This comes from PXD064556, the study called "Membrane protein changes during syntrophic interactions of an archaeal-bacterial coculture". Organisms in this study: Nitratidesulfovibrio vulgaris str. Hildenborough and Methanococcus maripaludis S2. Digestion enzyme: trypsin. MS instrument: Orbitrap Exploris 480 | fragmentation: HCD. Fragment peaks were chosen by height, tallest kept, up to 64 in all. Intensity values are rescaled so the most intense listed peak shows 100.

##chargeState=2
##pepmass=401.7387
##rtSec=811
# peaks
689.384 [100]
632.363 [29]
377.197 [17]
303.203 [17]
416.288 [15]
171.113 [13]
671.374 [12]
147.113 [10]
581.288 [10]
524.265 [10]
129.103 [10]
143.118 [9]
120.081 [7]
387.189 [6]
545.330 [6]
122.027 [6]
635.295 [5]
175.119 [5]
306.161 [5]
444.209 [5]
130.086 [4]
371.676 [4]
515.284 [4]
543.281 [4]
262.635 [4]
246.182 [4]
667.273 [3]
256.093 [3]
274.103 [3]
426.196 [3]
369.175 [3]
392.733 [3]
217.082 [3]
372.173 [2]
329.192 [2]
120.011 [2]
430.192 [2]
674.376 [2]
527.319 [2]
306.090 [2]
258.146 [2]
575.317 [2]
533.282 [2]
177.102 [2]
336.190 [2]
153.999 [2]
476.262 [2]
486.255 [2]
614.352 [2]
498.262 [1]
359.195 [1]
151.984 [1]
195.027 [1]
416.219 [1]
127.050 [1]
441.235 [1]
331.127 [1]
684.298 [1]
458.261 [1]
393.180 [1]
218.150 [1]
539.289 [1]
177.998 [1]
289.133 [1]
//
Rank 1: LGSEIGVK
Reliability: firm
Lower-ranked matches: none
PTMs: none | Elemental formula: C35H63N9O12 | Theoretical neutral mass: 801.4596 Da | Intensity explained: 67% | Backbone bonds with an ion: 7 of 7 | Protein match: UPF0237 protein MMP0657 (MMP0657, Q6LZH1) | Residues: 68-75 | Organism: Methanococcus maripaludis | Residues whose order the peaks leave open: none
Assignments:
* 147.113 = y1
* 246.182 = y2
* 303.203 = y3
* 416.288 = y4
* 545.330 = y5
* 632.363 = y6
* 689.384 = y7
* 171.113 = b2
* 258.146 = b3
* 387.189 = b4
* 129.103 = y1-H2O
* 130.086 = y1-NH3
* 527.319 = y5-H2O
* 614.352 = y6-H2O
* 671.374 = y7-H2O
* 336.190 = y7-H2O²⁺
* 369.175 = b4-H2O
* 539.289 = b6-H2O
* 143.118 = a2
* 359.195 = a4
* 392.733 = precursor-H2O²⁺
* 217.082 = internal SE
* 256.093 = internal GSE-H2O
* 274.103 = internal GSE